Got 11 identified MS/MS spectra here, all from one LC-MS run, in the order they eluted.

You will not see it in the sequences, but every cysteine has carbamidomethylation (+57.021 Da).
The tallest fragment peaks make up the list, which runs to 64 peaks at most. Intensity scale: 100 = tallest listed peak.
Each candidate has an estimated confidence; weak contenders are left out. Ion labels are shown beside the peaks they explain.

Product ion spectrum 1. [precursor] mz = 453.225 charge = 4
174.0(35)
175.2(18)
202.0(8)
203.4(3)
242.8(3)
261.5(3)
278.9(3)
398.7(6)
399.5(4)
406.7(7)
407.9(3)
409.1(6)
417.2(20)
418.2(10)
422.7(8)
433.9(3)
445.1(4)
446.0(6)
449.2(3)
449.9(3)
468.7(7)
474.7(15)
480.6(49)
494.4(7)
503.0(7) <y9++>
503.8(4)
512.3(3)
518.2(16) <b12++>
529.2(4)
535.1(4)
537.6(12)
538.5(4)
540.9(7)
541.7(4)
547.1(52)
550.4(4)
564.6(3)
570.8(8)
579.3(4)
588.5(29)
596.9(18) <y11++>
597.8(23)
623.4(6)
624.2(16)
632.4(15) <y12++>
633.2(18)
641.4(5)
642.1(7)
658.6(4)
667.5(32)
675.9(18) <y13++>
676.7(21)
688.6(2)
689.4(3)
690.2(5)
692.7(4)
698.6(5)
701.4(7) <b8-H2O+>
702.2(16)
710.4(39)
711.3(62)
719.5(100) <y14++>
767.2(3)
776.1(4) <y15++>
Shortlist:
1. TASLSSATSGDGNRSRSR: very high
Mods: none
Observed mass: 1808.871 Da
Order taken from the database: T1-S3, T8-S9, G10-G12, N13-R18

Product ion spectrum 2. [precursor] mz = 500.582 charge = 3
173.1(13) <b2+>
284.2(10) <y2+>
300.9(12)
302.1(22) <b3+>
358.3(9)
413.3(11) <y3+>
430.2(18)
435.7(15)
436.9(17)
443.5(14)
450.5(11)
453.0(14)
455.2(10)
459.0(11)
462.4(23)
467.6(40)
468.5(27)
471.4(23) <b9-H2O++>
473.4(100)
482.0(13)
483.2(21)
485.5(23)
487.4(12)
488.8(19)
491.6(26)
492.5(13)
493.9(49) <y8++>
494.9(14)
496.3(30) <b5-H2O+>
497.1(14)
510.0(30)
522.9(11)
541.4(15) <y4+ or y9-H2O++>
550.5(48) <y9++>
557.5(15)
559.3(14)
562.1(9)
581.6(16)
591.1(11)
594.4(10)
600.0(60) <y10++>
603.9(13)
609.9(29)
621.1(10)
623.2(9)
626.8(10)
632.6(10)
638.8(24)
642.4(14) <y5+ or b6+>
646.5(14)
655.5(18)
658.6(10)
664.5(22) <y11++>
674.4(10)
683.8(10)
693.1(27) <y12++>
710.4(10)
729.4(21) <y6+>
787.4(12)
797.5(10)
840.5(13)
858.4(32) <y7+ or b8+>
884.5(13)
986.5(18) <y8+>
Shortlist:
1. DGEVIKESTQEHK: very high
Mods: none
Observed mass: 1498.724 Da
Order taken from the database: K6-E7, S8-Q10, H12-K13

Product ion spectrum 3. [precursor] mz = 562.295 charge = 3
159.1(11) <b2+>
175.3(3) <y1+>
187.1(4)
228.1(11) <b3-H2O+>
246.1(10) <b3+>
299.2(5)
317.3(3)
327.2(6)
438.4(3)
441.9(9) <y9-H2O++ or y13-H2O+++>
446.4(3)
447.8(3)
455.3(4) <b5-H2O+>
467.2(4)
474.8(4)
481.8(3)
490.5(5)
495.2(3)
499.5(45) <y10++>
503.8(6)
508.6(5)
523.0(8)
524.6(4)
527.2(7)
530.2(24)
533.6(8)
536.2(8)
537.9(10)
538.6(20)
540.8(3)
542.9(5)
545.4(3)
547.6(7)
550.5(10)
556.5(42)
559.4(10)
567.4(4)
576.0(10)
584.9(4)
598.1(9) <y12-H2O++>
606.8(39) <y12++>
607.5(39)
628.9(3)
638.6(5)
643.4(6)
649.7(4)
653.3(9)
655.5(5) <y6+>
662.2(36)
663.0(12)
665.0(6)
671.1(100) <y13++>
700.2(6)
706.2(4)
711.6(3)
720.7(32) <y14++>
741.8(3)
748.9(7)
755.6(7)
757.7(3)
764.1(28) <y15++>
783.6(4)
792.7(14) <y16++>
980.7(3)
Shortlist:
1. TGSVQTNPSGTPVAGRR: very high
Mods: none
Observed mass: 1683.863 Da
Order taken from the database: T6-N7, P8-T11, P12-R16

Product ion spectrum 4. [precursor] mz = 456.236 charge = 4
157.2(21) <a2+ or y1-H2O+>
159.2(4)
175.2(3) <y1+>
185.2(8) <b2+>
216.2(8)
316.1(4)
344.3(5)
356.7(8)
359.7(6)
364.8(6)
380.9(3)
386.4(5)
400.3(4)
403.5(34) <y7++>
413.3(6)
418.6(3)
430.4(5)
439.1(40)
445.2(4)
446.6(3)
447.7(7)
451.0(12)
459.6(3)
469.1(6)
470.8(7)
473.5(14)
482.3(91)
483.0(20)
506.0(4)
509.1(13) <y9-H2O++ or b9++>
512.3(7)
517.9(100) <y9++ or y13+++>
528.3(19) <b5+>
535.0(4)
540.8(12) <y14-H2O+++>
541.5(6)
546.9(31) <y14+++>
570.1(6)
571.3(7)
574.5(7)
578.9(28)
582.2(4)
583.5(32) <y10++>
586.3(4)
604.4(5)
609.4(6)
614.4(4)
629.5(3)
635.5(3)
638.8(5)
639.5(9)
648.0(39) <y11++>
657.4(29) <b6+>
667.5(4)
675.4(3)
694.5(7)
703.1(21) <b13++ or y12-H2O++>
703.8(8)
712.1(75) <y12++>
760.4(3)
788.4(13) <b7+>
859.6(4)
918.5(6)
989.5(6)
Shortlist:
1. ALSKQEMQTATSQRSR: very high
Mods: none
Observed mass: 1820.915 Da
Order taken from the database: A1-L2, S3-K4, Q8-T9, A10-S15

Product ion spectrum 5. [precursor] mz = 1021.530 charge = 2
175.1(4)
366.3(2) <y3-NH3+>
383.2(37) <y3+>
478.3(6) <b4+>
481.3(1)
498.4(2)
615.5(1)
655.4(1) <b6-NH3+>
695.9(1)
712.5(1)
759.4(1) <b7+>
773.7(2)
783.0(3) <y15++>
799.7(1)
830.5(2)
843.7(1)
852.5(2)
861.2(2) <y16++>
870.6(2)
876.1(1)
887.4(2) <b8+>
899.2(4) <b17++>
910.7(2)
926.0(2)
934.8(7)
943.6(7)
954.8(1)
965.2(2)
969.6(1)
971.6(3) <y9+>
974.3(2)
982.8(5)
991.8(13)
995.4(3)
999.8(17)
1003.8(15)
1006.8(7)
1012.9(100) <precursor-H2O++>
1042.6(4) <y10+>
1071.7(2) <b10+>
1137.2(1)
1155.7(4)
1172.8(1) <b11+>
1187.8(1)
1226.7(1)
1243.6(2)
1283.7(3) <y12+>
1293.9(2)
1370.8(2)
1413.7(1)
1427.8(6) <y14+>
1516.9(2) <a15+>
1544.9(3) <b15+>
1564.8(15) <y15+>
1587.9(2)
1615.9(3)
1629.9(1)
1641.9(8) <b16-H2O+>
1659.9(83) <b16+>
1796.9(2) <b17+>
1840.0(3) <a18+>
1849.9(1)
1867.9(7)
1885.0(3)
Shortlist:
1. SSFRHGSKLATASTIDHAR: very high
Mods: none
Observed mass: 2041.045 Da
Order taken from the database: S1-F3, G6-S7, A12-I15, A18-R19

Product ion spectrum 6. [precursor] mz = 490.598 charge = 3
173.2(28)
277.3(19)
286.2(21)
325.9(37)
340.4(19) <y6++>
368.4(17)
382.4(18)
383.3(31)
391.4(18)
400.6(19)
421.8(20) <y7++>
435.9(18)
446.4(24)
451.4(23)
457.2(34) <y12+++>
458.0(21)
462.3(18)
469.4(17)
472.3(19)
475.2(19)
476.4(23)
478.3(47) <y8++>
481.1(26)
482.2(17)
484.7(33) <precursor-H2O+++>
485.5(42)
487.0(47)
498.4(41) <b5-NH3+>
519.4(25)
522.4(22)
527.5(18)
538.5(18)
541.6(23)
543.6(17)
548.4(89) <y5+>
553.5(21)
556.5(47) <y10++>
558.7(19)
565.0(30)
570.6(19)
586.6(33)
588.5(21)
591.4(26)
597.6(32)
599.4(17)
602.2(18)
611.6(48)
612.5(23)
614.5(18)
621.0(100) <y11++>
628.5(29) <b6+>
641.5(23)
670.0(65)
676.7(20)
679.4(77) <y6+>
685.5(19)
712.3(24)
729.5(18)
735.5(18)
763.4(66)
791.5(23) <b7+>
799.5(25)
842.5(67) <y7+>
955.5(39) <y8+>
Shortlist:
1. TKEGVLYMGSKTR: very high
Mods: none
Observed mass: 1468.772 Da
Order taken from the database: G4-V5, G9-R13

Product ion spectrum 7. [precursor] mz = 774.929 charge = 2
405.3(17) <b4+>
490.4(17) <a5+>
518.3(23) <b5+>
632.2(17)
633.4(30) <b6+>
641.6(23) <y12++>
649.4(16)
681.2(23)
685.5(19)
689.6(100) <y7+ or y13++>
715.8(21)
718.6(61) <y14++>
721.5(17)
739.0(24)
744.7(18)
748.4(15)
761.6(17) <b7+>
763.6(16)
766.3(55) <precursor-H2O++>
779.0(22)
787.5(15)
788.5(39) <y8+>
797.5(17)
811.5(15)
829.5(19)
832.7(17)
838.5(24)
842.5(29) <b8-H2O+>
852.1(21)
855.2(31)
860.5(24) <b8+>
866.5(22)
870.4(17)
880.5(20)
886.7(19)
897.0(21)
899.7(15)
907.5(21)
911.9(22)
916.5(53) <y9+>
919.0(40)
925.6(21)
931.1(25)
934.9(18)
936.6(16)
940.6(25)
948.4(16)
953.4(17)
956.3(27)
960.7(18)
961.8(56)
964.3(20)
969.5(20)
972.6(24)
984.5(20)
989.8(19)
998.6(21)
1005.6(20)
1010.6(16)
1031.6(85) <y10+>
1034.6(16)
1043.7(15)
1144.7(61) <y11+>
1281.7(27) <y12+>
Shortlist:
1. LGPHLDKVGGEALSR: very high
Mods: none
Observed mass: 1547.843 Da
Order taken from the database: G2-P3, G9-R15

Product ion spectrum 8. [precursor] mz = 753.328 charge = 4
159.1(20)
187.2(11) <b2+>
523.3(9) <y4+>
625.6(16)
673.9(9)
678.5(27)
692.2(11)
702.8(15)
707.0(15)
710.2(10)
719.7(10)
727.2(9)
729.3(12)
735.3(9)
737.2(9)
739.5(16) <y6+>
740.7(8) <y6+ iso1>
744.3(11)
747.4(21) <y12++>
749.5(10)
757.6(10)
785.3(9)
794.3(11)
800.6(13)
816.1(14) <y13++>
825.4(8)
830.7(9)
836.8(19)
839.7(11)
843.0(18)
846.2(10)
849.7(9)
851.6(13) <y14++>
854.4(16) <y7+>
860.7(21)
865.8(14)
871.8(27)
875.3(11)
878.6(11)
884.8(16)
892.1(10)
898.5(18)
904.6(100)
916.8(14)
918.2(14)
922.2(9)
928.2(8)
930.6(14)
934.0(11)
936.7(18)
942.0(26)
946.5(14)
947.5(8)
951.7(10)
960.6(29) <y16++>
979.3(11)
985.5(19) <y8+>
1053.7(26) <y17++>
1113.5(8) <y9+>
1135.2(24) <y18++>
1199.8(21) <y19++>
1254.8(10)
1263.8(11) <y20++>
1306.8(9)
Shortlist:
1. SVNPSQEYWSMAHKDHKMDTDTSCR: very high
Mods: only the fixed ones
Observed mass: 3009.283 Da
Order taken from the database: S1-V2, N3-S5, S10-M11, K14-H16, T20-D21, T22-R25

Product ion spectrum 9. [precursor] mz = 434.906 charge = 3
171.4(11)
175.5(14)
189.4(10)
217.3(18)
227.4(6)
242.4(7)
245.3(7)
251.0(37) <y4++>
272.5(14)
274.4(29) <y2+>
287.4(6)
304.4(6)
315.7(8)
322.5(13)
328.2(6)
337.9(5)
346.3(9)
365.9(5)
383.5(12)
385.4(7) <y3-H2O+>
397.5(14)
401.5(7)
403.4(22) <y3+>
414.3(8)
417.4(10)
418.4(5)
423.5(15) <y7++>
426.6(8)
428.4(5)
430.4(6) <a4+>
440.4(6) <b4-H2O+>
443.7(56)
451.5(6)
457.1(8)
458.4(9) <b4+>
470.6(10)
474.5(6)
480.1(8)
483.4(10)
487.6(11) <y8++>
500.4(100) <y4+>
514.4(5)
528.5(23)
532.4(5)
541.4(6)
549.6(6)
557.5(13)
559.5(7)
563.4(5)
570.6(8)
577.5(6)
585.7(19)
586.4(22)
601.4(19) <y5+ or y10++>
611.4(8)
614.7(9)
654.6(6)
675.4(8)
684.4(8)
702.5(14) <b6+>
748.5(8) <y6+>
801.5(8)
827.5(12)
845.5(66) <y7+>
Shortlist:
1. TDLKPFTPEVR: very high
Mods: none
Observed mass: 1301.696 Da
Order taken from the database: T1-L3, V10-R11

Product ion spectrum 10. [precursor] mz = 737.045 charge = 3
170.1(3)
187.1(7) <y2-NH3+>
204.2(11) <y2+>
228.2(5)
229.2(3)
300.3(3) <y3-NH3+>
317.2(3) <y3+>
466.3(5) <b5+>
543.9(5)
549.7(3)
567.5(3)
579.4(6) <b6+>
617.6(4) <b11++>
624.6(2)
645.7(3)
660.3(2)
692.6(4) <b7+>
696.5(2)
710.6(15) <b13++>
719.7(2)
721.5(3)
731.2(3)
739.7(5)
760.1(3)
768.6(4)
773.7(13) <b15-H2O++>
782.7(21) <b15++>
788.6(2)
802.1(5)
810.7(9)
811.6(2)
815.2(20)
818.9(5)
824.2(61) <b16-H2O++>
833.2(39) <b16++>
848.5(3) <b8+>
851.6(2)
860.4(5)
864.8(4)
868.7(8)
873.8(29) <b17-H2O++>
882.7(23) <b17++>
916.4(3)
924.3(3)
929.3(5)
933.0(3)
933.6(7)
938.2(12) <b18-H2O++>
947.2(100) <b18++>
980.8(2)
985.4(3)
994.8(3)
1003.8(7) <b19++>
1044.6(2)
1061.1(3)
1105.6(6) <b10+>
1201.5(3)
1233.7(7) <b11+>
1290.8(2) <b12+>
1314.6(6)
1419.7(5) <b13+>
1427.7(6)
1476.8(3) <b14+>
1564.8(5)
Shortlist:
1. TAGVHIIREQQGEGSTVEINA: very high
Mods: none
Observed mass: 2208.113 Da
Order taken from the database: T1-H5, E9-Q10, N20-A21

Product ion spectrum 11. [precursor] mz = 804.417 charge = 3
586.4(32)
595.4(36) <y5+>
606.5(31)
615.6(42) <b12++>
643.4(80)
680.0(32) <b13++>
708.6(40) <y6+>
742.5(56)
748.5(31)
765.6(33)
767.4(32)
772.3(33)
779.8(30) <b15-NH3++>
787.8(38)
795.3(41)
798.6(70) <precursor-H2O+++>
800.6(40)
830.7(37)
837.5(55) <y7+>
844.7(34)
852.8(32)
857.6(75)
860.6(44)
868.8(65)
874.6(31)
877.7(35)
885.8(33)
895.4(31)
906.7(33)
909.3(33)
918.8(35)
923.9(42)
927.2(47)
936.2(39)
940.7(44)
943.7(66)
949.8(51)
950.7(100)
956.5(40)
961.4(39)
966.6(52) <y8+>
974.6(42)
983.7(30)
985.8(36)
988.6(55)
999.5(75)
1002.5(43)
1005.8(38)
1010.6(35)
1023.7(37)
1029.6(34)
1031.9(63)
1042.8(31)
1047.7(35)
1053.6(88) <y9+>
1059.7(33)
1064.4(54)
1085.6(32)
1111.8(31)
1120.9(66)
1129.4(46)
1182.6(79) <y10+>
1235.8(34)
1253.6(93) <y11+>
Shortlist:
1. VAPSRTSMLSKAESEELVSYAR: very high
Mods: none
Observed mass: 2410.229 Da
Order taken from the database: V1-K11, V18-R22

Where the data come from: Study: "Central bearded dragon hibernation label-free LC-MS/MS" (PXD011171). The biological material was derived from Pogona vitticeps. The enzyme used for digestion was trypsin. MS/MS acquired on Orbitrap Fusion Lumos. Fragment masses are of low resolution, good to about 0.5 m/z.